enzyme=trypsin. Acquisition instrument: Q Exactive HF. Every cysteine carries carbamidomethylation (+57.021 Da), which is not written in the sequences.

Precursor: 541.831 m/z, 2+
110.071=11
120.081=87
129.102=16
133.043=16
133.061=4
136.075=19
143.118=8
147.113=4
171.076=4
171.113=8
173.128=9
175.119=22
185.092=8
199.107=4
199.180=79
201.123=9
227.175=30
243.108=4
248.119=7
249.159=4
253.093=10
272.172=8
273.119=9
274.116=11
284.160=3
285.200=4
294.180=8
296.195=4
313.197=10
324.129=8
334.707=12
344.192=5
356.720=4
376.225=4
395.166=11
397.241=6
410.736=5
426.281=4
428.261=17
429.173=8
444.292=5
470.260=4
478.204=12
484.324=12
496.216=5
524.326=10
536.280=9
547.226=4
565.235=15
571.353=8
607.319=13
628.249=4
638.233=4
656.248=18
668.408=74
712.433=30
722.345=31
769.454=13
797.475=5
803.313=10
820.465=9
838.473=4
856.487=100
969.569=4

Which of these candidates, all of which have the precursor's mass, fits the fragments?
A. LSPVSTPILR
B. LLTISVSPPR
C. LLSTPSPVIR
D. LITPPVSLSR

Selected: C, LLSTPSPVIR. The matched b and y ions number 4 for A, 5 for B, 9 for C and 4 for D.

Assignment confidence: high, 99%
Ion assignments: int TP-CO at 171.113; int LS-CO at 173.128; y1 at 175.119; int PS at 185.092; int TP at 199.107; a2 at 199.180; int LS at 201.123; b2 at 227.175; int SPV at 284.160; b3-H2O at 296.195; y6 2+ at 334.707; y7-H2O 2+ at 376.225; b4-H2O at 397.241; y4 at 484.324; y5 at 571.353; y6 at 668.408; y7 at 769.454; y8-H2O at 838.473; y8 at 856.487; y9 at 969.569